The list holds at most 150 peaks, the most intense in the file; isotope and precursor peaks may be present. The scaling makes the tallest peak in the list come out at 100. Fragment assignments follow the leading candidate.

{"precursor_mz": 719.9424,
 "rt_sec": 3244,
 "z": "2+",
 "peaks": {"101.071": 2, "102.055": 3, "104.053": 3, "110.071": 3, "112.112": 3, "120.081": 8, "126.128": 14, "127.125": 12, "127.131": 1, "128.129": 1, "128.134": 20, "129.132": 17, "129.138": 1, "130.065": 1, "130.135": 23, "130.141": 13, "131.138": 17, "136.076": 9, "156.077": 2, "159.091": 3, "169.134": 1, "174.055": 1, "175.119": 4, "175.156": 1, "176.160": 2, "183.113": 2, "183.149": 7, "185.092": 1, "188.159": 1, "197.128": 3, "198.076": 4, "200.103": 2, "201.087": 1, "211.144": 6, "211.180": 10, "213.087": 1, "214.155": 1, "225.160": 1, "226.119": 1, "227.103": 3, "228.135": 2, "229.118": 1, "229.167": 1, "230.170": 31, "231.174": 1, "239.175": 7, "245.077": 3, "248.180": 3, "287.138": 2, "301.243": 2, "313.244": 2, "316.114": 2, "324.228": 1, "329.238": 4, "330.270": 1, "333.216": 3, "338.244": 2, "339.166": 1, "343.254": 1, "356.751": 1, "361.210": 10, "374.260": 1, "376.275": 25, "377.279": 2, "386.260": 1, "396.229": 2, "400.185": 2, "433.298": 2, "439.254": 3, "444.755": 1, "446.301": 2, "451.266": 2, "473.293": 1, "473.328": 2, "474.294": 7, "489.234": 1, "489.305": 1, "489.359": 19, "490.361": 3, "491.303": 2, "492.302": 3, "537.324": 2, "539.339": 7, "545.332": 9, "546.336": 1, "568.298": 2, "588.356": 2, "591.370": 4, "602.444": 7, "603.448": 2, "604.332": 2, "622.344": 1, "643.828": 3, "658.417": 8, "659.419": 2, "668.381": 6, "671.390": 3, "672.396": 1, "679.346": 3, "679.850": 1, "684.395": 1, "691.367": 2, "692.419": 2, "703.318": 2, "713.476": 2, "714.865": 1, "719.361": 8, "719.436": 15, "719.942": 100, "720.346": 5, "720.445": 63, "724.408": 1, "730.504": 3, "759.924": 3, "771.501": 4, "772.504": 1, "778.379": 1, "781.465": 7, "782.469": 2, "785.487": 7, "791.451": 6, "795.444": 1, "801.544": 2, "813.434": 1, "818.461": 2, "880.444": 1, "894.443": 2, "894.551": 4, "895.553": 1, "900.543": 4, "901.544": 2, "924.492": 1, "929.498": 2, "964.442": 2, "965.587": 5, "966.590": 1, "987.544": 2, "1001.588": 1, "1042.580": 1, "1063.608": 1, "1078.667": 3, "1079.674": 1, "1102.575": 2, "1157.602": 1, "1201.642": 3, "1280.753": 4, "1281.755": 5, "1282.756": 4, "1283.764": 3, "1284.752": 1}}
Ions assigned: 376.275 [y1], 539.339 [y2], 668.381 [y3], 781.465 [y4], 894.551 [y5], 965.587 [y6], 1078.667 [y7], 361.210 [b1], 474.294 [b2], 545.332 [b3], 658.417 [b4], 771.501 [b5], 900.543 [b6], 1063.608 [b7], 333.216 [a1], 446.301 [a2], 719.942 [precursor++], 102.055 [imm. E], 104.053 [imm. M], 136.076 [imm. Y], 230.170 [tag ion], 126.128 [reporter ion], 127.125 [reporter ion], 127.131 [reporter ion], 128.129 [reporter ion], 128.134 [reporter ion], 129.132 [reporter ion], 129.138 [reporter ion], 130.135 [reporter ion], 130.141 [reporter ion], 131.138 [reporter ion], 231.174 [tag ion iso1], 377.279 [y1 iso1], 546.336 [b3 iso1], 659.419 [b4 iso1], 720.445 [precursor++ iso1], 772.504 [b5 iso1], 782.469 [y4 iso1], 895.553 [y5 iso1], 901.544 [b6 iso1], 966.590 [y6 iso1], 1079.674 [y7 iso1]
Suggested sequence: [+229.1629]-MLAILEYK[+229.1629]
Reliability: confident, 99%
Modifications: a TMT 6/10/11-plex tag on the N-terminus and a TMT 6/10/11-plex tag on K8 | Elemental formula: C62[13C]8H117N11[15N]2O16S | Precursor mass error: +2.2 ppm | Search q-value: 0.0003 | From protein: Imidazole glycerol phosphate synthase subunit HisH (hisH, A0A6P1ZDC4) | Position in protein: 1-8 | Species: Oceanidesulfovibrio marinus | Measured neutral mass: 1437.870 Da | Order taken from the database: none

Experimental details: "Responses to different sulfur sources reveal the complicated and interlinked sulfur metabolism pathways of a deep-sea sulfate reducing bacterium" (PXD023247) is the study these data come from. Sample from Oceanidesulfovibrio marinus. The sample: run type: fraction series; strain: CS1; material: cells. Cleaved with trypsin. Instrument: Q Exactive Plus (fragmentation by HCD).